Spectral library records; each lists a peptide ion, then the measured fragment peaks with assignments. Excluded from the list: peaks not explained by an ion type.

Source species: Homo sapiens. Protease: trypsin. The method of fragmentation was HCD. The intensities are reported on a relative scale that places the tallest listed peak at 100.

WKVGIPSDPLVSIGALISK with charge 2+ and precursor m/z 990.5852
1396.810 100 [y14], 584.354 73 [b5],
298.154 68 [b2-NH3], 1097.694 60 [y11],
129.102 58 [y1-H2O], 398.276 54 [internal KVGI],
315.182 46 [b2], 159.092 45 [immonium W],
788.484 39 [y8], 588.377 32 [y6],
157.134 19 [internal AL-CO], 211.144 18 [internal IP],
414.252 16 [b3], 310.213 14 [internal PLV],
567.333 13 [b5-NH3], 887.549 13 [y9],
282.108 13 [internal PSD-H2O], 556.362 12 [a5],
510.254 12 [internal PSDPL], 698.905 12 [y14²⁺],
492.316 11 [y10-NH3²⁺], 234.144 9 [y2],
242.151 8 [internal IGA], 185.129 8 [internal AL],
300.118 8 [internal PSD], 347.228 8 [y3],
183.151 7 [internal IP-CO]
ID confidence: high